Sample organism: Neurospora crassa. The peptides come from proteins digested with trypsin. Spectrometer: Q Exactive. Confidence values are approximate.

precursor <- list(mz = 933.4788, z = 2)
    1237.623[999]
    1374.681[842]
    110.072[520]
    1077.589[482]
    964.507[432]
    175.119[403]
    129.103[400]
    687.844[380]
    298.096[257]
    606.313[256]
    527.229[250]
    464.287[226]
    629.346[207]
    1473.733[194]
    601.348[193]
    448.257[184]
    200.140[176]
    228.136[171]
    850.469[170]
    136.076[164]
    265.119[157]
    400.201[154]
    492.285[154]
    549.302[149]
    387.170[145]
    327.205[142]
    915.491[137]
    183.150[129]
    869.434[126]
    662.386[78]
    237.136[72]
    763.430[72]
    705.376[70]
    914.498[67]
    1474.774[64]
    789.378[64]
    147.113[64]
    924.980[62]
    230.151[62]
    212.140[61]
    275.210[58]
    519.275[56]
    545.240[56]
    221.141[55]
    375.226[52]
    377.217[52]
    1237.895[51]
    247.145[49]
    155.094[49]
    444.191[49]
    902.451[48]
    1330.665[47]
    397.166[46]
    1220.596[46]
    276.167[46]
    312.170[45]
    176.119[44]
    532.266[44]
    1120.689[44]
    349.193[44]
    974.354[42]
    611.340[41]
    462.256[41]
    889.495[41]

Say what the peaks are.
110.07 is H immonium; 136.08 is Y immonium; 175.12 is y1; 200.14 is int LN-CO; 212.14 is b2-H2O; 228.14 is int LN; 230.15 is b2; 237.14 is int VH; 265.12 is int TY; 276.17 is y2; 298.10 is int HC(+57.02); 377.22 is y3; 397.17 is int VHC(+57.02); 400.20 is int YVH; 448.26 is y4; 464.29 is a4; 492.29 is b4; 532.27 is y5-NH3; 549.30 is y5; 601.35 is a5; 611.34 is b5-H2O; 629.35 is b5; 662.39 is y6; 687.84 is y12(2+); 763.43 is y7; 789.38 is b6; 850.47 is y8; 869.43 is y15(2+); 902.45 is b7; 924.98 is parent-NH3(2+); 964.51 is y9; 1077.59 is y10; 1220.60 is y11-NH3; 1237.62 is y11; 1374.68 is y12; 1473.73 is y13

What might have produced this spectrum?
* KTYVHC(+57.02)LNSTLTATTR | high

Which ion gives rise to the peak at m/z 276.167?
The peak at m/z 276.167 is assigned to y2, which represents the last 2 residues (TR), charge 1+.

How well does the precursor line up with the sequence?
With a calculated m/z of 933.4805, the error comes to -1.9 ppm.

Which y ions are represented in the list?
y1, y2, y3, y4, y5, y6, y7, y8, y9, y10, y11, y12, y13 and y15.

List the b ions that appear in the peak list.
b2, b4, b5, b6 and b7.